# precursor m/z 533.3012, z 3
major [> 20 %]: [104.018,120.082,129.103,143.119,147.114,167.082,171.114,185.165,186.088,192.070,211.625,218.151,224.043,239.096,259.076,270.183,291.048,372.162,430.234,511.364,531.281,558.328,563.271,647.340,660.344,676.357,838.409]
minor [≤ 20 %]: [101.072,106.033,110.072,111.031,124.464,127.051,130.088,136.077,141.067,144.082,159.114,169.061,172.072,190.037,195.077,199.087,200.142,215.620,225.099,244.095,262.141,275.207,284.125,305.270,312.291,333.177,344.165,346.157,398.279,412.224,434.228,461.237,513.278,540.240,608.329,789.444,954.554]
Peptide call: KVAVIGQSGNLTPADK - 99%
Molecular formula: C69H120N20O23 | Precursor mass error: -1.1 ppm | Bond coverage: 7 of 15 | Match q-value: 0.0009 | Measured neutral mass: 1596.882 Da
Peak annotations: 430.234 y4, 129.103 y1-H2O, 147.114 y1, 531.281 y5, 511.364 b5, 130.088 y1-NH3, 398.279 b4, 412.224 y4-H2O, 262.141 y2, 333.177 y3, 101.072 immonium Q, 215.620 y4²⁺

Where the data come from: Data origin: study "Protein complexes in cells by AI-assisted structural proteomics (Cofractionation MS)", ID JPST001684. The sample was prepared from Bacillus subtilis subsp. subtilis str. 168. Sample conditions: strain: 168. Digestion of the proteins employed trypsin. Spectra from Q Exactive.